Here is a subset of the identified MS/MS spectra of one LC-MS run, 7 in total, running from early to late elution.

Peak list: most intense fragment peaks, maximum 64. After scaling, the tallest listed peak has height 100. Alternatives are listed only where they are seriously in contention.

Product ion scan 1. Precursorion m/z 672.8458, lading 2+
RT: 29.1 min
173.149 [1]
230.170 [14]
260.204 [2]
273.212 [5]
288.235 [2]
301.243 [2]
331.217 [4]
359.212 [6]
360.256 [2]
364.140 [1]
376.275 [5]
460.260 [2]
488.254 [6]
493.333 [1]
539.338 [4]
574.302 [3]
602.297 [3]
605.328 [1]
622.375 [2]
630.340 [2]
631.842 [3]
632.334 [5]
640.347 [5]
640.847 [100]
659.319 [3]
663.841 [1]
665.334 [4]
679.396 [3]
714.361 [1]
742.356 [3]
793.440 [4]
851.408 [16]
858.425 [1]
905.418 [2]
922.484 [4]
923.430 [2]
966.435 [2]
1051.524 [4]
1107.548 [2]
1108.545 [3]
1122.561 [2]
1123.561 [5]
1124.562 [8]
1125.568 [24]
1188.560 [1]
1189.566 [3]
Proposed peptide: (tmt)-EENGM(ox)YK(tmt), probability 90%
Elemental formula: C52[13C]8H95N11[15N]2O19S
Calculated monoisotopic mass: 1343.6797 Da
Error: -2.0 ppm
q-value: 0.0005
Observed mass: 1343.677 Da
Annotation: whole tag 230.170, a_1+ 331.217, b_1+ 359.212, y_1+ 376.275, a_2+ 460.260, b_2+ 488.254, y_2+ 539.338, a_3+ 574.302, b_3+ 602.297, y_3-CH4SO+ 622.375, precursor-CH4SO++ 640.847, b_4+ 659.319, precursor-H2O++ 663.841, y_4-CH4SO+ 679.396, b_5-CH4SO+ 742.356, y_5-CH4SO+ 793.440, b_6-CH4SO+ 905.418, y_6-CH4SO+ 922.484

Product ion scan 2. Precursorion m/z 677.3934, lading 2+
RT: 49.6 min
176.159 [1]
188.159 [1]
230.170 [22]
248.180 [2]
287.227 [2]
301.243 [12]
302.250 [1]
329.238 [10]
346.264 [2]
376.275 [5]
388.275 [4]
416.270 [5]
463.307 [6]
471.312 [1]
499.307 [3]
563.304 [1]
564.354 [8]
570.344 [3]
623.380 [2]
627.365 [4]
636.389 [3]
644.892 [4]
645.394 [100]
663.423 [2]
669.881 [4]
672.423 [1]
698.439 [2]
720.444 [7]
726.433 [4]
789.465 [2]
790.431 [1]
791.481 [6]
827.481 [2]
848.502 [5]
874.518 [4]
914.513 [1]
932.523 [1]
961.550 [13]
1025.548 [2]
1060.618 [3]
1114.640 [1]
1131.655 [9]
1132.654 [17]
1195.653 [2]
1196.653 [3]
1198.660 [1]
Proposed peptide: (tmt)-VSM(ox)AGVTSK(tmt), probability 99%
Elemental formula: C52[13C]8H106N12[15N]2O18S
Calculated monoisotopic mass: 1352.7739 Da
Error: -1.2 ppm
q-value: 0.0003
Observed mass: 1352.772 Da
Annotation: whole tag 230.170, a_1+ 301.243, b_1+ 329.238, y_1+ 376.275, a_2+ 388.275, b_2+ 416.270, y_2+ 463.307, b_3-CH4SO+ 499.307, b_3+ 563.304, y_3+ 564.354, b_4-CH4SO+ 570.344, b_5-CH4SO+ 627.365, precursor-CH4SO++ 645.394, y_4+ 663.423, y_5+ 720.444, b_6-CH4SO+ 726.433, b_6+ 790.431, y_6+ 791.481, b_7-CH4SO+ 827.481, y_7-CH4SO+ 874.518, b_8-CH4SO+ 914.513, y_8-CH4SO+ 961.550, y_8+ 1025.548

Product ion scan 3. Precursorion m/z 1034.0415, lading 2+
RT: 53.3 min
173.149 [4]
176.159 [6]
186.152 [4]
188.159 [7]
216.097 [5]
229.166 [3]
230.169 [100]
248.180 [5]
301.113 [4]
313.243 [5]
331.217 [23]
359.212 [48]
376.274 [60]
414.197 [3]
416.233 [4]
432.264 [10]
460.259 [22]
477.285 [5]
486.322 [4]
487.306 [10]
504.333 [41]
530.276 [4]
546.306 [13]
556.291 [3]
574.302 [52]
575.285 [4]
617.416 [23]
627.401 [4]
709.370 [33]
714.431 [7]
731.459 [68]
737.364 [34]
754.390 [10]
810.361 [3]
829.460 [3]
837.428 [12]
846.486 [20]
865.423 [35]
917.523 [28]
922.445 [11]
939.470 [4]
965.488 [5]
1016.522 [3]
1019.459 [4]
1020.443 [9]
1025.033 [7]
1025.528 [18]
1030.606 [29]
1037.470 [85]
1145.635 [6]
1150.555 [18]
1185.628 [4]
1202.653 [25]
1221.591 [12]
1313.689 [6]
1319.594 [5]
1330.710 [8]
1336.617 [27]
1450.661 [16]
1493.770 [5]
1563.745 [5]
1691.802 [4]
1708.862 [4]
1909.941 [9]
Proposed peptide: (tmt)-ETNYQGDIADNLQK(tmt), probability 99%
Elemental formula: C83[13C]8H145N21[15N]2O31
Calculated monoisotopic mass: 2066.0686 Da
Error: -0.1 ppm
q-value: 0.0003
Protein: Importin-9 (Ipo9, Q9VGP4)
Observed mass: 2066.068 Da
Annotation: internal TN 216.097, whole tag 230.169, internal QGD 301.113, a_1+ 331.217, b_1+ 359.212, y_1+ 376.274, internal QGDI 414.197, a_2+ 432.264, b_2+ 460.259, y_2-H2O+ 486.322, y_2-NH3+ 487.306, y_2+ 504.333, a_3+ 546.306, b_3-H2O+ 556.291, b_3+ 574.302, y_3+ 617.416, a_4+ 709.370, y_4-NH3+ 714.431, y_4+ 731.459, b_4+ 737.364, y_5-NH3+ 829.460, a_5+ 837.428, y_5+ 846.486, b_5+ 865.423, y_6+ 917.523, b_6+ 922.445, b_7-H2O+ 1019.459, b_7-NH3+ 1020.443, precursor-H2O++ 1025.033, precursor-NH3++ 1025.528, y_7+ 1030.606, b_7+ 1037.470, y_8+ 1145.635, b_8+ 1150.555, y_9-NH3+ 1185.628, y_9+ 1202.653, b_9+ 1221.591, y_10-NH3+ 1313.689, b_10-NH3+ 1319.594, y_10+ 1330.710, b_10+ 1336.617, b_11+ 1450.661, y_11+ 1493.770, b_12+ 1563.745, b_13+ 1691.802, y_13+ 1708.862

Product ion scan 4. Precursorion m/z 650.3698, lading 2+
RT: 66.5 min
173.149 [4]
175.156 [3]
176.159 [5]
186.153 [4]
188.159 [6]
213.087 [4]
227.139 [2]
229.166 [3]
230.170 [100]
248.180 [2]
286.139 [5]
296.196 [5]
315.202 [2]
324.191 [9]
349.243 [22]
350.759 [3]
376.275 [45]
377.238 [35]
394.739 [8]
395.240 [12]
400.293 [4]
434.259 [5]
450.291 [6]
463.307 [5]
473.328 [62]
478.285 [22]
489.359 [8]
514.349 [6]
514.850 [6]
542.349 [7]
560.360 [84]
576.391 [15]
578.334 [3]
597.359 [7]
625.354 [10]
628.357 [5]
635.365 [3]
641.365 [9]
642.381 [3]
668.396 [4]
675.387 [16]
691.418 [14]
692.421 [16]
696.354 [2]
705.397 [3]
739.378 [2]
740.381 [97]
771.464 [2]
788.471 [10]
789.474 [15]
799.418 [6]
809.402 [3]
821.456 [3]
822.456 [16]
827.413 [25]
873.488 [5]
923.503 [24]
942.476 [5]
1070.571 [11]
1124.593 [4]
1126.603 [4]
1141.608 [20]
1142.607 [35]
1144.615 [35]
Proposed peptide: (tmt)-FTFDSPK(tmt), probability 99%
Elemental formula: C56[13C]8H96N10[15N]2O16
Calculated monoisotopic mass: 1298.7276 Da
Error: -2.0 ppm
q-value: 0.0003
Protein: LD44267p (Dmel\CG1105, Q9VI53)
Observed mass: 1298.725 Da
Annotation: whole tag 230.170, a_1+ 349.243, y_1+ 376.275, b_1+ 377.238, a_2+ 450.291, y_2+ 473.328, b_2+ 478.285, y_3-H2O+ 542.349, y_3+ 560.360, a_3+ 597.359, b_3+ 625.354, precursor-H2O++ 641.365, y_4+ 675.387, b_4+ 740.381, a_5+ 799.418, b_5-H2O+ 809.402, y_5+ 822.456, b_5+ 827.413, y_6+ 923.503

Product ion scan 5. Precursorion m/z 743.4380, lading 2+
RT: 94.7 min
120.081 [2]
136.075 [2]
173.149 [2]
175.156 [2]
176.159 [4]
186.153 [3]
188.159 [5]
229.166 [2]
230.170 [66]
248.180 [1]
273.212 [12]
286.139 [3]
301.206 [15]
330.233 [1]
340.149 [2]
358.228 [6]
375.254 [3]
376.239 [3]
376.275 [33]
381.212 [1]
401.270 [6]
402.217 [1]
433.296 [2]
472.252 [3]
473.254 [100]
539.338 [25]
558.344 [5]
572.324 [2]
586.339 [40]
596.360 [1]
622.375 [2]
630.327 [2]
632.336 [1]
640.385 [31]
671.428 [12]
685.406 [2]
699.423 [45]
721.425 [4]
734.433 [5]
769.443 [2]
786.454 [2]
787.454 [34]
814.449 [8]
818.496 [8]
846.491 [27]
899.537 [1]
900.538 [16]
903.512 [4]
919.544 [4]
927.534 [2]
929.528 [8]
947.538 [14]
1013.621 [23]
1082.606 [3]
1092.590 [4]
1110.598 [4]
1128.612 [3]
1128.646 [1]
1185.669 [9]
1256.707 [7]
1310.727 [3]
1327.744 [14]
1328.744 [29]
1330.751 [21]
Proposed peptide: (tmt)-AGDLLFTYK(tmt), probability 99%
Elemental formula: C65[13C]8H114N12[15N]2O18
Calculated monoisotopic mass: 1484.8645 Da
Error: -2.0 ppm
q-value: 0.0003
Observed mass: 1484.861 Da
Annotation: Imm-F 120.081, Imm-Y 136.075, whole tag 230.170, a_1+ 273.212, internal GDL 286.139, b_1+ 301.206, a_2+ 330.233, b_2+ 358.228, y_1+ 376.275, b_3+ 473.254, y_2+ 539.338, a_4+ 558.344, b_4+ 586.339, y_3-H2O+ 622.375, y_3+ 640.385, a_5+ 671.428, b_5+ 699.423, precursor-H2O++ 734.433, y_4-H2O+ 769.443, y_4+ 787.454, a_6+ 818.496, b_6+ 846.491, y_5+ 900.538, a_7+ 919.544, b_7-H2O+ 929.528, b_7+ 947.538, y_6+ 1013.621, a_8+ 1082.606, b_8-H2O+ 1092.590, b_8+ 1110.598, y_7+ 1128.646, y_8+ 1185.669

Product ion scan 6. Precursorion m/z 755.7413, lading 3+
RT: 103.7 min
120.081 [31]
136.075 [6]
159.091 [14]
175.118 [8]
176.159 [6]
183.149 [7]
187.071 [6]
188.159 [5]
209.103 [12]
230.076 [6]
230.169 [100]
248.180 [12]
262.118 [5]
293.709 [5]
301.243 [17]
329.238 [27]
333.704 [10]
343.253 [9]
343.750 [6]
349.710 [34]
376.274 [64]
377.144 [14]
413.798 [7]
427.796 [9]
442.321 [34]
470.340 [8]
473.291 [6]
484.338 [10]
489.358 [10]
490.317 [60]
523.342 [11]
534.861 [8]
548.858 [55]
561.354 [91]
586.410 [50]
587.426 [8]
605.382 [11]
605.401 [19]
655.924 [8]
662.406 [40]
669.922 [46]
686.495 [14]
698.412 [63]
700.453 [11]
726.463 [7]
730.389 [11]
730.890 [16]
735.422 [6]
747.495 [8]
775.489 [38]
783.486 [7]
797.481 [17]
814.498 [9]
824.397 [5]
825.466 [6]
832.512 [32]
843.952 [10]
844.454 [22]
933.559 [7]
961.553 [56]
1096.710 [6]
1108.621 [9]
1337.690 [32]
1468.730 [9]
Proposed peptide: (tmt)-VIYGLGEFNDMVHANK(tmt), probability 99%
Elemental formula: C97[13C]8H163N23[15N]2O28S
Calculated monoisotopic mass: 2264.2029 Da
Error: -0.4 ppm
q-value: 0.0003
Observed mass: 2264.202 Da
Annotation: Imm-F 120.081, Imm-Y 136.075, internal GE 187.071, internal HA 209.103, internal ND 230.076, whole tag 230.169, internal FN 262.118, a_1+ 301.243, b_1+ 329.238, y_4++ 349.710, y_1+ 376.274, internal FND 377.144, b_2+ 442.321, y_2-NH3+ 473.291, y_2+ 490.317, y_3+ 561.354, b_3+ 605.382, b_4+ 662.406, y_4+ 698.412, a_5+ 747.495, b_5+ 775.489, y_5+ 797.481, b_6-H2O+ 814.498, b_6+ 832.512, a_7+ 933.559, b_7+ 961.553, b_8+ 1108.621, b_10+ 1337.690, b_11+ 1468.730

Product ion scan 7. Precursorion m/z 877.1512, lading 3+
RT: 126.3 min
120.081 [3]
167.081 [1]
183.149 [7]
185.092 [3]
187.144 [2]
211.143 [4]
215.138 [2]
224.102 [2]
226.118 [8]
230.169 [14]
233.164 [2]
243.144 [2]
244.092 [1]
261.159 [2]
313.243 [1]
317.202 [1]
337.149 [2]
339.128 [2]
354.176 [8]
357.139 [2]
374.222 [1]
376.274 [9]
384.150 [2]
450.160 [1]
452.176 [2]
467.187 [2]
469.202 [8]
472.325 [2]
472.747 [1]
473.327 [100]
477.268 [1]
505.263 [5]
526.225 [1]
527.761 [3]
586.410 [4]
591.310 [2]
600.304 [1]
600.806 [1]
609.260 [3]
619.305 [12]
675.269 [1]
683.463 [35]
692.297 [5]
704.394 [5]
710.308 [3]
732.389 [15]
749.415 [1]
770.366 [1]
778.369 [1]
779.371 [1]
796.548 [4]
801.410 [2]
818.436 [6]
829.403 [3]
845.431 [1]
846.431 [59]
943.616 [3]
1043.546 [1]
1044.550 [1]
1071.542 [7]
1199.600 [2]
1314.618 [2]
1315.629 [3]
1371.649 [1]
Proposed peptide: (tmt)-SGMNLNPQQDGTTLFIPIPK(tmt), probability 99%
Elemental formula: C112[13C]8H195N27[15N]2O34S
Calculated monoisotopic mass: 2628.4351 Da
Error: -1.3 ppm
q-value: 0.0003
Protein: Ribosome-recycling factor, mitochondrial (mRRF1, Q8T0M6)
Observed mass: 2628.432 Da
Annotation: Imm-F 120.081, internal IP-CO 183.149, internal TL-CO 187.144, internal IP 211.143, internal TL 215.138, internal PQ 226.118, whole tag 230.169, internal LF-CO 233.164, internal QD 244.092, internal LF 261.159, b_1+ 317.202, internal PQQ 354.176, b_2+ 374.222, y_1+ 376.274, internal PQQD 469.202, y_2+ 473.327, a_3+ 477.268, b_3+ 505.263, internal PQQDG 526.225, y_3+ 586.410, a_4+ 591.310, b_4+ 619.305, y_4+ 683.463, a_5+ 704.394, b_5+ 732.389, y_5+ 796.548, a_6+ 818.436, b_6-NH3+ 829.403, b_6+ 846.431, y_6+ 943.616, a_8+ 1043.546, a_8+ isotope 1044.550, b_8+ 1071.542, b_9+ 1199.600, b_10+ 1314.618, b_10+ isotope 1315.629, b_11+ 1371.649

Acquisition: Organism(s): Drosophila melanogaster. Conditions of this sample: run type: fraction series; strain: w1118; material: thorax (skeletal muscle), male; mixed conditions: age 1 week and 8 weeks; fraction: 4. Digest: trypsin. The fragmentation method was HCD, and the measurements were made on Orbitrap Fusion.